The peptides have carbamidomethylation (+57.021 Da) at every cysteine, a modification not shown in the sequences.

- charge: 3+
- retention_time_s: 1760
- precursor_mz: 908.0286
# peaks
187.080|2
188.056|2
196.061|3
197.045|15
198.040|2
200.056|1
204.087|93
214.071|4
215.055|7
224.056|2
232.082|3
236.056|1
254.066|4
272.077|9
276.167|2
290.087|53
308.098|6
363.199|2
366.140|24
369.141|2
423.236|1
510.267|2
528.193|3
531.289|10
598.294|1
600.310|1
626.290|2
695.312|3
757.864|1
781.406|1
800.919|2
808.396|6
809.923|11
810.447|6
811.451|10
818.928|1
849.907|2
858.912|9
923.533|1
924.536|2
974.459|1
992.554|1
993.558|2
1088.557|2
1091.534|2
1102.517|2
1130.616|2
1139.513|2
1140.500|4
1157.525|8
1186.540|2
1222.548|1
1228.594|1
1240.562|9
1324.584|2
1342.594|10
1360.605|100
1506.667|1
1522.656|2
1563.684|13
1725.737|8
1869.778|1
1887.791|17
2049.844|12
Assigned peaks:
m/z 423.236: y3 +TFR
m/z 510.267: y4 +S
m/z 369.141: b3-H2O
m/z 204.087: HexNAc
m/z 290.087: NeuGc-H2O
m/z 308.098: NeuGc
m/z 366.140: HexHexNAc
m/z 528.193: Hex2HexNAc
m/z 1157.525: Y0
m/z 1360.605: Y1
m/z 1563.684: Y2
m/z 1725.737: Y3
m/z 1887.791: Y4
m/z 2049.844: Y5
Likeliest peptide: EEQFNSTFR plus an N-glycan near 1565 Da; its composition is open, probability 0.90
Observed mass: 2721.064 Da

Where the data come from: Taxon: Homo sapiens. The study examines how two DNA damaging agents, etoposide and hydroxyurea, change the phosphorylation of the NF-kB subunit RelA and its binding partners over time in U2OS cells. HA-tagged RelA was immunoprecipitated from cells treated for 30, 60 or 120 min or from DMSO controls, in three biological replicates, and phosphopeptides were quantified label-free. Sample details: strain: U2OS expressing HA-RelA; material: HA-RelA immunoprecipitate from cell lysate; genotype: stable HA-RelA expression; extract: TiO2 phosphopeptide enrichment; medium: DMEM with 10% fetal bovine serum. Cleavage enzyme: trypsin. Fragmentation was carried out by CID, with Q Exactive HF as the instrument.